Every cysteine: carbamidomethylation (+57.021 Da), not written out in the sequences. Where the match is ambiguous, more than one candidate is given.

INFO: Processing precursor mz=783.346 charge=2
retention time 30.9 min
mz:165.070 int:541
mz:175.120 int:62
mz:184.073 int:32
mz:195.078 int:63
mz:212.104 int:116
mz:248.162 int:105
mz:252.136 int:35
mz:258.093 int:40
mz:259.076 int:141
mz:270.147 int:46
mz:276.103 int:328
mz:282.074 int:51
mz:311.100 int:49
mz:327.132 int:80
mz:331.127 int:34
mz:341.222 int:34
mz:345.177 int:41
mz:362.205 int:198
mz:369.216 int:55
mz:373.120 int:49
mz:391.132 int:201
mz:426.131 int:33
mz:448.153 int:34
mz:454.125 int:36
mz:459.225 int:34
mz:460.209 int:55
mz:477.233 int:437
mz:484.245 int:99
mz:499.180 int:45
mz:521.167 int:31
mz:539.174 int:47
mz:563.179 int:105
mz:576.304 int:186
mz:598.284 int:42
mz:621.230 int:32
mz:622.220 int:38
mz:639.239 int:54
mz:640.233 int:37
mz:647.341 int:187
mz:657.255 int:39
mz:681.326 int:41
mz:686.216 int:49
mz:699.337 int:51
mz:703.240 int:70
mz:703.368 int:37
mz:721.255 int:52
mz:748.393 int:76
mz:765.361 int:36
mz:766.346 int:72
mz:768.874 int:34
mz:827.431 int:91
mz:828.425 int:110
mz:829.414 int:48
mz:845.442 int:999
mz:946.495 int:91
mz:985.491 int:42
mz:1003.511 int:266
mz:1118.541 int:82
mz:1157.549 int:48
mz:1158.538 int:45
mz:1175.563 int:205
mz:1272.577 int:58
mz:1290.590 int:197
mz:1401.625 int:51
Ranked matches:
#1 M[+15.9949]QN[+0.9840]GDGTPTAVDNTK (confidence 99%)
Modified residues: oxidation on M1 and deamidation on N3
Formula: C61H100N18O28S
Share of listed intensity explained: 78%
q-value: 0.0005
Taxon: Bombyx mori
Neutral mass: 1564.677 Da
Residues the ladder does not order: M1-Q2, T14-K15
Ions assigned:
mz:165.070 int:541 unknown
mz:175.120 int:62 unknown
mz:184.073 int:32 unknown
mz:195.078 int:63 unknown
mz:212.104 int:116 b2-CH4SO
mz:248.162 int:105 y2
mz:252.136 int:35 internal PTA-H2O
mz:258.093 int:40 b2-H2O
mz:259.076 int:141 b2-NH3
mz:270.147 int:46 internal PTA
mz:276.103 int:328 b2
mz:282.074 int:51 unknown
mz:311.100 int:49 unknown
mz:327.132 int:80 b3-CH4SO
mz:331.127 int:34 internal DNT
mz:341.222 int:34 unknown
mz:345.177 int:41 y3-NH3
mz:362.205 int:198 y3
mz:369.216 int:55 internal PTAV
mz:373.120 int:49 b3-H2O
mz:391.132 int:201 b3
mz:426.131 int:33 unknown
mz:448.153 int:34 b4
mz:454.125 int:36 unknown
mz:459.225 int:34 y4-H2O
mz:460.209 int:55 y4-NH3
mz:477.233 int:437 y4
mz:484.245 int:99 internal PTAVD
mz:499.180 int:45 b5-CH4SO
mz:521.167 int:31 unknown
mz:539.174 int:47 unknown
mz:563.179 int:105 b5
mz:576.304 int:186 y5
mz:598.284 int:42 internal PTAVDN
mz:621.230 int:32 unknown
mz:622.220 int:38 unknown
mz:639.239 int:54 unknown
mz:640.233 int:37 unknown
mz:647.341 int:187 y6
mz:657.255 int:39 b7-CH4SO
mz:681.326 int:41 unknown
mz:686.216 int:49 unknown
mz:699.337 int:51 unknown
mz:703.240 int:70 b7-H2O
mz:703.368 int:37 unknown
mz:721.255 int:52 b7
mz:748.393 int:76 y7
mz:765.361 int:36 unknown
mz:766.346 int:72 unknown
mz:768.874 int:34 unknown
mz:827.431 int:91 y8-H2O
mz:828.425 int:110 y8-NH3
mz:829.414 int:48 unknown
mz:845.442 int:999 y8
mz:946.495 int:91 y9
mz:985.491 int:42 y10-H2O
mz:1003.511 int:266 y10
mz:1118.541 int:82 y11
mz:1157.549 int:48 y12-H2O
mz:1158.538 int:45 y12-NH3
mz:1175.563 int:205 y12
mz:1272.577 int:58 y13-H2O
mz:1290.590 int:197 y13
mz:1401.625 int:51 y14-NH3

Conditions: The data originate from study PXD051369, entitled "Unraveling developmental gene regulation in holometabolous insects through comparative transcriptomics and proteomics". The sample material stems from Bombyx mori. Recorded for this sample: material: whole animal; time: egg, freshly laid (white); stage: egg. Protein digestion was performed with trypsin. Mass spectrometer Orbitrap Exploris 480, fragmentation HCD.